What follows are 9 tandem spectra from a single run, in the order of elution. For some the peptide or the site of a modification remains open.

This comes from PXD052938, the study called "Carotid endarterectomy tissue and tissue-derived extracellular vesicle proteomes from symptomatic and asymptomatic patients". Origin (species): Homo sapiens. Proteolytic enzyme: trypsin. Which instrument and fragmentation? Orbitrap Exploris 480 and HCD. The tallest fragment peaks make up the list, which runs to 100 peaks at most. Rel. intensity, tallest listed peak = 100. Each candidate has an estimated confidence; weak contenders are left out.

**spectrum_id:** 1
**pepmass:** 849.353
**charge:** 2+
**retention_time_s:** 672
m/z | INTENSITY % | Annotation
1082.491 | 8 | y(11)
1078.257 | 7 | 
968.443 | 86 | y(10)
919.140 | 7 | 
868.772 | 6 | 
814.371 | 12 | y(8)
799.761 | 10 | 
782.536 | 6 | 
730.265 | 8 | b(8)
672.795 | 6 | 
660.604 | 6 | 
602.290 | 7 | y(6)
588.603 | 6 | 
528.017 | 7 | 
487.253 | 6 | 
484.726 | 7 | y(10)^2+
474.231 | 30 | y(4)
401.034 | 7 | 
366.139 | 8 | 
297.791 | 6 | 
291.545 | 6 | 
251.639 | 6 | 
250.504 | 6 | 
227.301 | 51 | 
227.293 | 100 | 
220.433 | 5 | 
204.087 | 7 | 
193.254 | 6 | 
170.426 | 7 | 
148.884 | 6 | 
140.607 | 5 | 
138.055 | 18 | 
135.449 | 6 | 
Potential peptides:
#1 GEAGDEGNPGPDGAP(ox)GER, probability 35%
#2 none of these, probability 65%

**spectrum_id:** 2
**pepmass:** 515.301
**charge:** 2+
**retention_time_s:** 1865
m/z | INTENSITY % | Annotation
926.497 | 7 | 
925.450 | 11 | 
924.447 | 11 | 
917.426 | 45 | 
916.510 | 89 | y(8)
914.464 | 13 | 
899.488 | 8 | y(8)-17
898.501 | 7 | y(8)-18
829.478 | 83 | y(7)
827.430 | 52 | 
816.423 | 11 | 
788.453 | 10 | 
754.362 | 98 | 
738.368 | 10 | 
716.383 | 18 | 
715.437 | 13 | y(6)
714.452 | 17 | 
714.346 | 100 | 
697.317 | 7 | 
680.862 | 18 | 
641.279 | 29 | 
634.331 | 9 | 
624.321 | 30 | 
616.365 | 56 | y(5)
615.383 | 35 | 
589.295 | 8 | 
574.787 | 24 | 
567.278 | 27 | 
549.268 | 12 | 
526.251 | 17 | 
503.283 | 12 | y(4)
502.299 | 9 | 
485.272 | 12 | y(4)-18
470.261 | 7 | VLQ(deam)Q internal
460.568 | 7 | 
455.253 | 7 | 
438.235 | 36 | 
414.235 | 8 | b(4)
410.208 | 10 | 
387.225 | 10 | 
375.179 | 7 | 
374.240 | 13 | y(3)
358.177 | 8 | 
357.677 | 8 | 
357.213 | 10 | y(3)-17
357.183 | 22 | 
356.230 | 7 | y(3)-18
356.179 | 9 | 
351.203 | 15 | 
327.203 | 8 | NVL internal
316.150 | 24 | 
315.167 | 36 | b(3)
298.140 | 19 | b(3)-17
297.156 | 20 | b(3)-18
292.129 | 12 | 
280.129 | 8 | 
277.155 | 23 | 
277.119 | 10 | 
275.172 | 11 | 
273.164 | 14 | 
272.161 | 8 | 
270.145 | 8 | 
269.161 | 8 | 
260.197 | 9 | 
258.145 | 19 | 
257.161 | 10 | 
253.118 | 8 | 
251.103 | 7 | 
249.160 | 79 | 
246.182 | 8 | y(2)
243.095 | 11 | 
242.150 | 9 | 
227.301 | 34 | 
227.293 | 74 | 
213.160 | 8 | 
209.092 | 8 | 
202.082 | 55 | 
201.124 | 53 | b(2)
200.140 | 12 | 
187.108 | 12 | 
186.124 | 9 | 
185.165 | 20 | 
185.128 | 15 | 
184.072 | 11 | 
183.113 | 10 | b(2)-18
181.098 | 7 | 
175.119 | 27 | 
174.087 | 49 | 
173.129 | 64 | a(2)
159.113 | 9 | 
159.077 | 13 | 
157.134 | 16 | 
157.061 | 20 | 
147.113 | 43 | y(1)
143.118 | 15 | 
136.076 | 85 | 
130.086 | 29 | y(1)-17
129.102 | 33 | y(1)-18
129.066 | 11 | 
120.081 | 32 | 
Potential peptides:
#1 LSNVLQ(deam)QVK, probability 95%
PTMs: deamidation on Q6

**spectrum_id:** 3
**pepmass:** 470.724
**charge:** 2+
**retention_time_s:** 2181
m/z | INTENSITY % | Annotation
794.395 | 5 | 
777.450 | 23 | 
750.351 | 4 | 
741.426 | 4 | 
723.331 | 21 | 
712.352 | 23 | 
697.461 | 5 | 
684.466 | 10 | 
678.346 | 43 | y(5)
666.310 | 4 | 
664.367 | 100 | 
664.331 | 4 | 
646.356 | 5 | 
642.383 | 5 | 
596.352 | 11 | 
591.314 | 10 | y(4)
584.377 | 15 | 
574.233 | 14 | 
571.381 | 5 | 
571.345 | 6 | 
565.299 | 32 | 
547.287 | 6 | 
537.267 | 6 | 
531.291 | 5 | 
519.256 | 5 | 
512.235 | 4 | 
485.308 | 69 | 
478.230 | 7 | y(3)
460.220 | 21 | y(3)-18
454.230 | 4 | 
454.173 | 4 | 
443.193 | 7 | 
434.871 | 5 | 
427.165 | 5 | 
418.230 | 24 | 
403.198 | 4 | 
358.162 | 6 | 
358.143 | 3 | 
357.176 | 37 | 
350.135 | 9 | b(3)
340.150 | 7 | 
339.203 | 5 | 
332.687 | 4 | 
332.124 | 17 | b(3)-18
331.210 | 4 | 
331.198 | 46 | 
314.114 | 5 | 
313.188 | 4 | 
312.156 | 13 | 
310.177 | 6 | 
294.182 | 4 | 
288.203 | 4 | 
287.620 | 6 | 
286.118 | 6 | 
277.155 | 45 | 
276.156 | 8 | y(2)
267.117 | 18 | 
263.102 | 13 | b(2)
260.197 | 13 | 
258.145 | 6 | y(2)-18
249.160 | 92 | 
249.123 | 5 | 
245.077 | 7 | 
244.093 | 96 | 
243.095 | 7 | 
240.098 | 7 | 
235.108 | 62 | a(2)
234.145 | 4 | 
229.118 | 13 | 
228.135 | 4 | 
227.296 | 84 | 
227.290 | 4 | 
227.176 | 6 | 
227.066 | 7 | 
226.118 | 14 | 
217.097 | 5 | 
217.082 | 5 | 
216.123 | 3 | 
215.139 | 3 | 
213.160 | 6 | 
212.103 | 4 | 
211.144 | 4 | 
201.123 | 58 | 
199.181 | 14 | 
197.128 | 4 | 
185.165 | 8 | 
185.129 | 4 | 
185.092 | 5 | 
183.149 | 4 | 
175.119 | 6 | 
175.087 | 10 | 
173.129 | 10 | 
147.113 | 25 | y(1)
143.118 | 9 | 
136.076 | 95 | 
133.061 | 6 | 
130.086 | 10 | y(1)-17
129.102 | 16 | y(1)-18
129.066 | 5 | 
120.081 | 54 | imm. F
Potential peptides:
#1 DFSLW(ox)EK, probability 75%
#2 none of these, probability 25%

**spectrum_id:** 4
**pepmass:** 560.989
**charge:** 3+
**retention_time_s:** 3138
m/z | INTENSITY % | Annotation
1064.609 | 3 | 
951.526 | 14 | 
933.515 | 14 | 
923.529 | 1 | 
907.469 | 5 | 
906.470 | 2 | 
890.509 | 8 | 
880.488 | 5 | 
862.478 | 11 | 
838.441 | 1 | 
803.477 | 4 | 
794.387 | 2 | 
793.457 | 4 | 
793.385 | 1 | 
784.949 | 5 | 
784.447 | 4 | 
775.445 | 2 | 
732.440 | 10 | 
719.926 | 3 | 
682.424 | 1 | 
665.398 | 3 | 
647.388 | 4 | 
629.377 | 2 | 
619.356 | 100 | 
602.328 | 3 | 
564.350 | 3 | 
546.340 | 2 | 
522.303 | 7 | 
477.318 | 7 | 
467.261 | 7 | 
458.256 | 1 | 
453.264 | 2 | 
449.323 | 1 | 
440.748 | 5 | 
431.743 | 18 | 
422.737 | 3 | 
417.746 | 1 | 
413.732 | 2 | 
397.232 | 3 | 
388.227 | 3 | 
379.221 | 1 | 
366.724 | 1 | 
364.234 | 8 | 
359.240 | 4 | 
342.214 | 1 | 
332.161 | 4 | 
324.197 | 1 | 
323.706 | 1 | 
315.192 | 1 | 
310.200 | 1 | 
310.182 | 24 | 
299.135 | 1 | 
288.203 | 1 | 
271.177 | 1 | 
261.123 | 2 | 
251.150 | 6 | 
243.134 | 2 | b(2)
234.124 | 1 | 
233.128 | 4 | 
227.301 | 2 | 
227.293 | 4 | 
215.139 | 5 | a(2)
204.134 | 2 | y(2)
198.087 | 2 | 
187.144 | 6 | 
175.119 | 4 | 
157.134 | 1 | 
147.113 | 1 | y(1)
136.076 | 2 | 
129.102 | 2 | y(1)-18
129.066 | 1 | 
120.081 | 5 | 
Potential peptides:
#1 IEEIRLEGN(deam)PIVLGK, probability 25%
#2 none of these, probability 75%

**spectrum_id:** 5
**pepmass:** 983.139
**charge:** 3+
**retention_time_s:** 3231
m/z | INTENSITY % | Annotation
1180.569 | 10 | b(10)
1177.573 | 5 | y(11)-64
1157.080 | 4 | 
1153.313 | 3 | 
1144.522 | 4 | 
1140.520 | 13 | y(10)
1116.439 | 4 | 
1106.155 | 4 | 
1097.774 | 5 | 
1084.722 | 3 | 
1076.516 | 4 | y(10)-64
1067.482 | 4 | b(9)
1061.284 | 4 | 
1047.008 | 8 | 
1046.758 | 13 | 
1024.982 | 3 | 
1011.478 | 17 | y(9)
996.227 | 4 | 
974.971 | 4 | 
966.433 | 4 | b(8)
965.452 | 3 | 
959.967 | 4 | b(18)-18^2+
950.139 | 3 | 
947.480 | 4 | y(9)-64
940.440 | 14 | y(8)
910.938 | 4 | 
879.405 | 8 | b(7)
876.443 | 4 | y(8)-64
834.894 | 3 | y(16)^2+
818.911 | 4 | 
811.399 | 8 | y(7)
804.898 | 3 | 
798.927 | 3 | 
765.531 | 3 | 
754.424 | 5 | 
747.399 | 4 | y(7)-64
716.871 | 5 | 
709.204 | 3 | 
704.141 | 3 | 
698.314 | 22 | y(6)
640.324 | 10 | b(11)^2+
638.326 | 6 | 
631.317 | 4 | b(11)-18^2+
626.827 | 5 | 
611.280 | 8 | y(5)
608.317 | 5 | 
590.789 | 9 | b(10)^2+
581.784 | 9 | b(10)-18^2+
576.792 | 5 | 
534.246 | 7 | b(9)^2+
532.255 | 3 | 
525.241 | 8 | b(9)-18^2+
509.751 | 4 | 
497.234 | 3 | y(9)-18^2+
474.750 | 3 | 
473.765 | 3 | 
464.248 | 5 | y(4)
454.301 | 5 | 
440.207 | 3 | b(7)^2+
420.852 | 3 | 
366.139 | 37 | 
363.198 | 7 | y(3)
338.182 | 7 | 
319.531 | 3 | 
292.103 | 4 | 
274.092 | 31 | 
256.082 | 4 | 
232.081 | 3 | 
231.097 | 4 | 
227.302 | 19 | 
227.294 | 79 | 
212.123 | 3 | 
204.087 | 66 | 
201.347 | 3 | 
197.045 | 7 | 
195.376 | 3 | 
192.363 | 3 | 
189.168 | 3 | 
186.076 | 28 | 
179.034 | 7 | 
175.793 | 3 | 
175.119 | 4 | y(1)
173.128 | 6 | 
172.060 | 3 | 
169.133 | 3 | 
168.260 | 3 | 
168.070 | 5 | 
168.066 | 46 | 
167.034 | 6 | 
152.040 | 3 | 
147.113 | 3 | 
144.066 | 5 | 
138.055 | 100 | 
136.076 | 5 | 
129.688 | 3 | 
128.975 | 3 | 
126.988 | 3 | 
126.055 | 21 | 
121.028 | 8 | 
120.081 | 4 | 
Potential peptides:
#1 IMDRM(diox)TVSTLVLGEGATEAEISM(ox)TSTR, probability 50%
#2 IM(diox)DRMTVSTLVLGEGATEAEISM(ox)TSTR, probability 35%
#3 none of these, probability 15%
Positional isomers that this scan does not fully resolve.

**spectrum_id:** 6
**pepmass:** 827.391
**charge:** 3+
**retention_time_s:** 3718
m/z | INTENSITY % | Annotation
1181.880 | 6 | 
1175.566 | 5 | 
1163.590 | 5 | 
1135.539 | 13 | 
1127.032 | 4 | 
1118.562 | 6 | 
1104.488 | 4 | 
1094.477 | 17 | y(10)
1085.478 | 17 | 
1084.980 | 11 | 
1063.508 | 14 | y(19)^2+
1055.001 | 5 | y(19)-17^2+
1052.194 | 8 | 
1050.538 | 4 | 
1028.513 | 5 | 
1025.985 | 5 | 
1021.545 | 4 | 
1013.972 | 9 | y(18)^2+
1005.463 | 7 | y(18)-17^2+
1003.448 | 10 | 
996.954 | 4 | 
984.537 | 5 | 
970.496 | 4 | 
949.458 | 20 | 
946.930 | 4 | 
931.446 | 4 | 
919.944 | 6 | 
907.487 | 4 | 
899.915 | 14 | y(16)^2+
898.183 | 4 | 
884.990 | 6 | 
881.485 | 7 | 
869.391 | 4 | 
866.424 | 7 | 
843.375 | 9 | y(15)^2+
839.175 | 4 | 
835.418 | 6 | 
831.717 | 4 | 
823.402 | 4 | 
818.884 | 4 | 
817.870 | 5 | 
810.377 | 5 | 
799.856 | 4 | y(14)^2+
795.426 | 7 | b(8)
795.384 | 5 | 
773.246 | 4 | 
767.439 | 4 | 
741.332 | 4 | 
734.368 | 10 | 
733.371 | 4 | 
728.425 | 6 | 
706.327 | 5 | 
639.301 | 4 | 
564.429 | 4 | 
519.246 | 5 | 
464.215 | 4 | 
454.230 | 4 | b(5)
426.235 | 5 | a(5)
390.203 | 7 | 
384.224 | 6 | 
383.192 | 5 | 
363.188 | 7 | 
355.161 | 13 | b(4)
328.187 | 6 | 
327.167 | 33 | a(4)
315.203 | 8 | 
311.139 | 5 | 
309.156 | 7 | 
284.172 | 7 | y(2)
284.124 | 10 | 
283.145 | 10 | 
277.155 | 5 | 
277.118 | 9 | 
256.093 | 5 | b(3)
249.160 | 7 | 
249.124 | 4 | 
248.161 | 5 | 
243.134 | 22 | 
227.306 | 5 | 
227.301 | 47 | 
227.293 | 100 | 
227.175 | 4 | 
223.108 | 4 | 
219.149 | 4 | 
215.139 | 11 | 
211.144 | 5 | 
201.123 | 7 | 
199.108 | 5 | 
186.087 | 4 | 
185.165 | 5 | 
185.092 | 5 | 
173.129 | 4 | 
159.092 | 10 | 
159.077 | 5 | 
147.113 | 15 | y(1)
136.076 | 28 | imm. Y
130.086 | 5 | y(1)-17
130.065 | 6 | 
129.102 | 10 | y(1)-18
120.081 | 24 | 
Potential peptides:
#1 AD(-h2o)SVVDLLSYNVQGSGETTYDHK, probability 20%
#2 ADS(-h2o)VVDLLSYNVQGSGETTYDHK, probability 15%
#3 none of these, probability 65%
Positional isomers that this scan does not fully resolve.

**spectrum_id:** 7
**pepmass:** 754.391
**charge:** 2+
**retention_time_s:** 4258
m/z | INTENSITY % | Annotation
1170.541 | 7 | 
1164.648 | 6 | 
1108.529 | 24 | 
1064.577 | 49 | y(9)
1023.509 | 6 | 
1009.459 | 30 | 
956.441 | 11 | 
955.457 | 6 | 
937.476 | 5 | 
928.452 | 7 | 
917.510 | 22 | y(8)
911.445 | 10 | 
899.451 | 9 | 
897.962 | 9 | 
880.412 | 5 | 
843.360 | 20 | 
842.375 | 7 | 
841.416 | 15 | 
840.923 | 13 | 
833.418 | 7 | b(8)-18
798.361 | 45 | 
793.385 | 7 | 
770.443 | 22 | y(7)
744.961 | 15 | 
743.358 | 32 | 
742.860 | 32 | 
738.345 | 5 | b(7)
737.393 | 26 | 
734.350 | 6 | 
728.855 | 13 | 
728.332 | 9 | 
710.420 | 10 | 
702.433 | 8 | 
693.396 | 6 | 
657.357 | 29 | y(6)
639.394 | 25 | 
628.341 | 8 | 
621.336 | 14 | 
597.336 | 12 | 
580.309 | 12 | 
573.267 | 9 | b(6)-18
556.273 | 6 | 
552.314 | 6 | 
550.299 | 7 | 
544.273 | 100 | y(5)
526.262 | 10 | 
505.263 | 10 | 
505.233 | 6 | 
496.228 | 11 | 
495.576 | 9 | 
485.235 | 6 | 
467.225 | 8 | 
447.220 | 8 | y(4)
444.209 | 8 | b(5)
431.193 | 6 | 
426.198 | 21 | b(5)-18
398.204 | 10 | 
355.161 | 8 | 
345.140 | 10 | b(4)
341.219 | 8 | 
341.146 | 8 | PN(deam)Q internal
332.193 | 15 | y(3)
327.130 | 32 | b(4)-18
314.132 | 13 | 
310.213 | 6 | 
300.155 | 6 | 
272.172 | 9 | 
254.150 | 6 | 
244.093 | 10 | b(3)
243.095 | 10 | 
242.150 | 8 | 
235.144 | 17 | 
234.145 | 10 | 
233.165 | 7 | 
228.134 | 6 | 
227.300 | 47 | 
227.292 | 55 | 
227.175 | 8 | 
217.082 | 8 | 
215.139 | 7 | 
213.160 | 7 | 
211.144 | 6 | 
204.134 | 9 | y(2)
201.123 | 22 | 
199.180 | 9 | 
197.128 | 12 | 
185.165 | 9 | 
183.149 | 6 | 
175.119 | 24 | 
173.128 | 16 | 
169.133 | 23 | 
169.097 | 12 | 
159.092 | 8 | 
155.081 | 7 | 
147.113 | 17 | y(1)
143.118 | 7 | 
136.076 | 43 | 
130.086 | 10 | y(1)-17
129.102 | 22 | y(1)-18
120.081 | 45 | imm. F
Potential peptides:
#1 GDATVFFILPN(deam)QGK, probability 98%
PTMs: deamidation on N11

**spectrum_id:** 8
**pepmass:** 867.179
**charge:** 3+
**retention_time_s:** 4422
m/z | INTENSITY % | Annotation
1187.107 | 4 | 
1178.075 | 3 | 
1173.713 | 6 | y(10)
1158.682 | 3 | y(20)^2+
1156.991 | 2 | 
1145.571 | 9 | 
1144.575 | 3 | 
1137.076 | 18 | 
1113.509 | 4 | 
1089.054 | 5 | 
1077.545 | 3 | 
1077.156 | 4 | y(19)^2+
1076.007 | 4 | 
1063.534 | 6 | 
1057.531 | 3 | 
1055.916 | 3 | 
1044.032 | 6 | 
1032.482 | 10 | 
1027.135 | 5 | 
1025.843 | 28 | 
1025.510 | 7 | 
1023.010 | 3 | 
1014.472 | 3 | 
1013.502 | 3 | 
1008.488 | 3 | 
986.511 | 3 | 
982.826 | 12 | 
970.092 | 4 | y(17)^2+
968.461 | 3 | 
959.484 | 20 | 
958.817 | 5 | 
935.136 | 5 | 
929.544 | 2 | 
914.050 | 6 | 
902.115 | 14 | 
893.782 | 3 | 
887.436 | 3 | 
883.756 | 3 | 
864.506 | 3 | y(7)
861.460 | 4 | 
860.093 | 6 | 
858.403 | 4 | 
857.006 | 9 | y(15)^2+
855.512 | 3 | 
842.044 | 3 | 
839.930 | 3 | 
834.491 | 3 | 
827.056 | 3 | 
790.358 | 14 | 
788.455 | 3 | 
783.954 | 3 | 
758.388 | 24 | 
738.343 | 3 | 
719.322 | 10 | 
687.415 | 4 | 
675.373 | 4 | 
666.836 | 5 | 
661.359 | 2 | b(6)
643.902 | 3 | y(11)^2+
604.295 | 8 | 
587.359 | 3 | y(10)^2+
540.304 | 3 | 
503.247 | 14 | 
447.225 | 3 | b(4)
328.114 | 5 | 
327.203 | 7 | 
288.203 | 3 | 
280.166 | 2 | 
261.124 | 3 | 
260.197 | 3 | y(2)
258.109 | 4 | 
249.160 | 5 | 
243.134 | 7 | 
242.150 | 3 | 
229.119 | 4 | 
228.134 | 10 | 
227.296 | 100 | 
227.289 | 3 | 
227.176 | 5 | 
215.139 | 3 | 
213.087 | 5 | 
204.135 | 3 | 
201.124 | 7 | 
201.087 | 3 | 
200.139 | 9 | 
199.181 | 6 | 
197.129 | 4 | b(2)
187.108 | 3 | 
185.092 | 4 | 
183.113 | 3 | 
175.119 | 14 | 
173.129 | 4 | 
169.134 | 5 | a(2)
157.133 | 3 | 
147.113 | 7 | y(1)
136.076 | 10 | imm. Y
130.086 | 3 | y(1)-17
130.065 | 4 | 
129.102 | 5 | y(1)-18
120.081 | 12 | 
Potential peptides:
#1 VPSYTLILPSLELPVLHVPRN(deam)LK, probability 85%
#2 none of these, probability 15%
PTMs: deamidation on N21

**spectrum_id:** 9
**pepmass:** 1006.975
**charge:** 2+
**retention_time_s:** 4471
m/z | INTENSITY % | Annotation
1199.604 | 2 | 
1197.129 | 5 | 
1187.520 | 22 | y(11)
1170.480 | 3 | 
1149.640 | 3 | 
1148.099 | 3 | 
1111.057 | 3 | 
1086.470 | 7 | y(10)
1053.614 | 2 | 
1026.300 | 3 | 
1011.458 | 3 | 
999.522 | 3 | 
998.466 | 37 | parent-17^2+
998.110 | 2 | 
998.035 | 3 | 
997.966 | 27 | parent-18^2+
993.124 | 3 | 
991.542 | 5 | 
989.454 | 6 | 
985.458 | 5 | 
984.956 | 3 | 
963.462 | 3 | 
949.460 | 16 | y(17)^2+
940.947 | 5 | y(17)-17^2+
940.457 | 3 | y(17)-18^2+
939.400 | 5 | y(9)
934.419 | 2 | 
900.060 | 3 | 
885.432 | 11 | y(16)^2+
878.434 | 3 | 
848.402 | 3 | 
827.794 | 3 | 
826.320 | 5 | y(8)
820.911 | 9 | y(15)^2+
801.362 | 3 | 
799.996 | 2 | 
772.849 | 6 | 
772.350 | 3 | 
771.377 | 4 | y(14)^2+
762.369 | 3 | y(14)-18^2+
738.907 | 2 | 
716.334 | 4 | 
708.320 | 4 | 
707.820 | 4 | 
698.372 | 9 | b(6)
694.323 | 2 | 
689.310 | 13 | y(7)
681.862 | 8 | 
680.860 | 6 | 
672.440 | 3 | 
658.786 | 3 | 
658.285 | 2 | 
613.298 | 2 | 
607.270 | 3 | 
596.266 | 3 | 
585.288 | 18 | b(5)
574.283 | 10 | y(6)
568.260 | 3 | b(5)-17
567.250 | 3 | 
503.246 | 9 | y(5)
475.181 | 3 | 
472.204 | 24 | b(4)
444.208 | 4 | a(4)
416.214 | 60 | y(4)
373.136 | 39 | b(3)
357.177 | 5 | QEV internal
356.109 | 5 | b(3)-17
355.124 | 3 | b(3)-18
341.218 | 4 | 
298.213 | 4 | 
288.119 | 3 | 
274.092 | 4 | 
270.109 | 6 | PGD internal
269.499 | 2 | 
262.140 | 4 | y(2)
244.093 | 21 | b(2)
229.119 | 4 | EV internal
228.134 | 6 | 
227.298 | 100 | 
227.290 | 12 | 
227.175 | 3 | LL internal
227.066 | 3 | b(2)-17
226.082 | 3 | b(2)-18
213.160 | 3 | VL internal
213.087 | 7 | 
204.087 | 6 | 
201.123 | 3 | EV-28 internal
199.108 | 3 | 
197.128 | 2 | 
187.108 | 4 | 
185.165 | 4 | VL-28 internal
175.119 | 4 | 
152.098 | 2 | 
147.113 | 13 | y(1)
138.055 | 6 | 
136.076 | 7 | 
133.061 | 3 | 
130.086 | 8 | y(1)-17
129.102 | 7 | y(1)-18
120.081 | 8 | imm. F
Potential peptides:
#1 DQEVLLQTFLDDASPGDK + a sodium ion in place of a proton (+21.982 Da) (site open), probability 90%